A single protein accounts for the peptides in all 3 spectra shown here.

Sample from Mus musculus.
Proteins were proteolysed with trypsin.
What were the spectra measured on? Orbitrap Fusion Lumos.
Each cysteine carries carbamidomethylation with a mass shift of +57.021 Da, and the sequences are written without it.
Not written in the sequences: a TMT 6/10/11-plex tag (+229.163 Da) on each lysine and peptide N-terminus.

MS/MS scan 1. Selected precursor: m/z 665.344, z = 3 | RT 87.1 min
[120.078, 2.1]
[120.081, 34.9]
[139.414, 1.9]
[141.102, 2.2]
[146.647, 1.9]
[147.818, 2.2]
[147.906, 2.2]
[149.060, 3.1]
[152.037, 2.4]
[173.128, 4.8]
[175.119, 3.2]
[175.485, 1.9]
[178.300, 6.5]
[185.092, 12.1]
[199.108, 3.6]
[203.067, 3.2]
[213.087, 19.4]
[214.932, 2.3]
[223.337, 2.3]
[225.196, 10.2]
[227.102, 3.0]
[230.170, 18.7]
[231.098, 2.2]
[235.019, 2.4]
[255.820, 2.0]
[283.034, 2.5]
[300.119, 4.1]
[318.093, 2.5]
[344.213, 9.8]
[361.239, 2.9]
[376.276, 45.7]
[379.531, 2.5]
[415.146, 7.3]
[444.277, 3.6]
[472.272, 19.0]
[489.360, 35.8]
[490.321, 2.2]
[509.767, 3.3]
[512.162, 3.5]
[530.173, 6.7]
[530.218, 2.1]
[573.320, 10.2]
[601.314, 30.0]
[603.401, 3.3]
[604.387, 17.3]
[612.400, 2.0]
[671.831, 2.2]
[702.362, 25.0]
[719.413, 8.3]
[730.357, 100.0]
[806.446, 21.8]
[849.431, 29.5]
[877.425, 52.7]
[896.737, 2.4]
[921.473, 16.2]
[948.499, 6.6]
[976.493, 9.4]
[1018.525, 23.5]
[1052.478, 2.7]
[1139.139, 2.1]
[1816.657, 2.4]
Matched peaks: 120.081 = Imm-F, 185.092 = internal PD-CO, 203.067 = internal DS, 213.087 = internal PD, 230.170 = tag ion, 300.119 = internal PDS, 318.093 = internal DSD, 344.213 = b1, 376.276 = y1, 415.146 = internal PDSD, 444.277 = a2, 472.272 = b2, 489.360 = y2, 509.767 = y7 2+, 530.173 = internal PDSDD, 573.320 = a3, 601.314 = b3, 604.387 = y3, 702.362 = a4, 719.413 = y4, 730.357 = b4, 806.446 = y5, 849.431 = a5, 877.425 = b5, 921.473 = y6, 948.499 = a6, 976.493 = b6, 1018.525 = y7
Proposed peptide: NQEEFVPDSDDIK
P(correct): 99%
Other candidates: n/a

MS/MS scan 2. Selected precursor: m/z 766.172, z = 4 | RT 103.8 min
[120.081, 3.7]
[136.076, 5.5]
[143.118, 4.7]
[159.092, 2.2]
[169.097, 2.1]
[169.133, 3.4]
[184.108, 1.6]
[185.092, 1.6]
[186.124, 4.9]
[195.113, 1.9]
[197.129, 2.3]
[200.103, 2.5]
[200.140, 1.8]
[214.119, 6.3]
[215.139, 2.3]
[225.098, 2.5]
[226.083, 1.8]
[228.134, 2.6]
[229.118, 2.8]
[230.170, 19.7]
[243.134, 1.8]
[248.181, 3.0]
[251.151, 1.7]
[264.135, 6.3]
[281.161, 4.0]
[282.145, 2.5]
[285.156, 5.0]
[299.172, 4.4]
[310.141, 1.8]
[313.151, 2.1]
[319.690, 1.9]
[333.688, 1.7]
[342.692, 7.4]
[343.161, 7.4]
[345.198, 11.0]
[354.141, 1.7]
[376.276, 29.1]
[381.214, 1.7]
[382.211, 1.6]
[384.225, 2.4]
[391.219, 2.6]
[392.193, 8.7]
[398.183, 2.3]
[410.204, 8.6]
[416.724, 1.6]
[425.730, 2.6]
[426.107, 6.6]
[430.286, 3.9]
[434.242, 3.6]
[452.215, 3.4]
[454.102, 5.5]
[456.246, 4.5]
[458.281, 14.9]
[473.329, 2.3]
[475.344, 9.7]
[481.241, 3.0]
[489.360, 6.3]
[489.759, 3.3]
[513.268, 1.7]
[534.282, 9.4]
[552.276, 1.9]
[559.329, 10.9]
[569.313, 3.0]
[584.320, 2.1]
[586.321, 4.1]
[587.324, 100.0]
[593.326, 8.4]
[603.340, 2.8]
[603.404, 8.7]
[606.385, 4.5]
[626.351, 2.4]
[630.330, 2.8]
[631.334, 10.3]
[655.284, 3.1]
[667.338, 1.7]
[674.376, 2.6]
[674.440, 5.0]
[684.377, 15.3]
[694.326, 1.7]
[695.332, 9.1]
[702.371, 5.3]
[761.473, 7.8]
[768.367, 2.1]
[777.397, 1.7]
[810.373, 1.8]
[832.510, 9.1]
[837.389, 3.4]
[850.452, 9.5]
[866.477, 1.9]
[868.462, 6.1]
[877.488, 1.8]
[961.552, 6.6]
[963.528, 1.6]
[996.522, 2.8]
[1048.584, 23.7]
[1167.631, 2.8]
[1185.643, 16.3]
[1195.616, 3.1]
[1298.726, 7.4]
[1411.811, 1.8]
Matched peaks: 185.092 = internal PS, 186.124 = internal NV-CO, 195.113 = internal PP, 200.103 = internal QA, 200.140 = internal IN-CO, 214.119 = internal NV, 215.139 = internal LE-CO, 225.098 = internal HS, 228.134 = internal IN, 229.118 = internal VE, 230.170 = tag ion, 243.134 = internal LE, 251.151 = internal IH, 264.135 = internal PPS-H2O, 282.145 = internal PPS, 285.156 = internal GIN, 299.172 = internal ANL, 313.151 = internal PSQ, 343.161 = internal NVE, 345.198 = b1, 354.141 = internal HSE, 376.276 = y1, 384.225 = internal GINV, 410.204 = internal PPSQ, 430.286 = a2, 456.246 = internal INVE, 458.281 = b2, 481.241 = internal PPSQA, 489.360 = y2, 552.276 = internal PPSQAA, 559.329 = a3, 569.313 = b3-H2O, 584.320 = y9-H2O 2+, 587.324 = b3, 593.326 = y9 2+, 603.404 = y3, 674.440 = y4, 684.377 = b4, 761.473 = y5, 832.510 = y6, 850.452 = b6-H2O, 868.462 = b6, 877.488 = y14 2+, 961.552 = y7, 996.522 = b7, 1048.584 = y8, 1167.631 = y9-H2O, 1185.643 = y9, 1195.616 = b10, 1298.726 = y10, 1411.811 = y11
Proposed peptide: DLEPPSQAAGINVEIIHSEASANLK
P(correct): 99%
Other candidates: n/a

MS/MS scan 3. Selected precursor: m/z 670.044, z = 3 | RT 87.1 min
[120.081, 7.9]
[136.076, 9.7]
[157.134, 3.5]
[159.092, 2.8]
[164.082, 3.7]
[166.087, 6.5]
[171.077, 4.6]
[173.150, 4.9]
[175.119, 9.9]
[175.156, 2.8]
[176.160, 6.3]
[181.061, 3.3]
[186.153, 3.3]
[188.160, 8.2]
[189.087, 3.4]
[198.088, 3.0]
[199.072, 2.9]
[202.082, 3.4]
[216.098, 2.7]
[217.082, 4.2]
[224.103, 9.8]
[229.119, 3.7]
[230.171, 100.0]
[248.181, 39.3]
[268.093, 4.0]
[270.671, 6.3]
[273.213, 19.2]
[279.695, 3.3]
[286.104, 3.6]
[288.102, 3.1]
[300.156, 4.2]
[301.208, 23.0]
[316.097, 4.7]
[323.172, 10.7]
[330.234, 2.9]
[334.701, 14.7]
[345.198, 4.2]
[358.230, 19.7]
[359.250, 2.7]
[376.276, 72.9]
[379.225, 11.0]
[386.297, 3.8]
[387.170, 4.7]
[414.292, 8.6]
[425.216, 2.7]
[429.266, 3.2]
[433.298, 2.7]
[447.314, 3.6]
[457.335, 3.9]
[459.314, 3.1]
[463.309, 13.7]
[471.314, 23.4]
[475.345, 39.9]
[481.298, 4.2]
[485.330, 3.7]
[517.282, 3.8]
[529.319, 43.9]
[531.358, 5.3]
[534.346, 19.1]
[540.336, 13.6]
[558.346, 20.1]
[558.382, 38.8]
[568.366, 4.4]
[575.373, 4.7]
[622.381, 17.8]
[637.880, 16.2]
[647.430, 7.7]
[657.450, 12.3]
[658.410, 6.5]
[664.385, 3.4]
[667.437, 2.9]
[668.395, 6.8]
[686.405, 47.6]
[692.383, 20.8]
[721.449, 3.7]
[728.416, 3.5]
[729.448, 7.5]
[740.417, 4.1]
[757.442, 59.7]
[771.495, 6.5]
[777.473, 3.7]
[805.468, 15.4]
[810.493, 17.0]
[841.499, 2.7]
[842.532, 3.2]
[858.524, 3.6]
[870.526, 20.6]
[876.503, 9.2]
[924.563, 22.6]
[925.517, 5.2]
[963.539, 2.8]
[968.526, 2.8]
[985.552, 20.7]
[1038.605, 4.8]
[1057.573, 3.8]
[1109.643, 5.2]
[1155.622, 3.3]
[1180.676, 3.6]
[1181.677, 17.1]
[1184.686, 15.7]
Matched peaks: 230.171 = tag ion, 300.156 = internal ALD, 330.234 = a1, 358.230 = b1, 359.250 = y1-NH3, 376.276 = y1, 457.335 = y2-H2O, 471.314 = b2, 475.345 = y2, 540.336 = b3-H2O, 558.346 = b3, 558.382 = y3-CH4SO, 622.381 = y3, 657.450 = y4-CH4SO, 658.410 = a4, 668.395 = b4-H2O, 686.405 = b4, 721.449 = y4, 729.448 = a5, 740.417 = b5-NH3, 757.442 = b5, 771.495 = y5-CH4SO, 842.532 = a6, 858.524 = y6-CH4SO, 870.526 = b6, 968.526 = b7-NH3, 985.552 = b7, 1155.622 = b9-H2O
Proposed peptide: QLSQALDTSNVM(+15.99)VK
P(correct): 99%
Other candidates: n/a

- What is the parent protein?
  Inverted formin-2 (Inf2, Q0GNC1).

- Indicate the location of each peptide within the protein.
  QLSQALDTSNVMVK (127-140), DLEPPSQAAGINVEIIHSEASANLK (854-878), NQEEFVPDSDDIK (1253-1265).

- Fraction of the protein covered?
  4% coverage, from 52 of 1273 residues.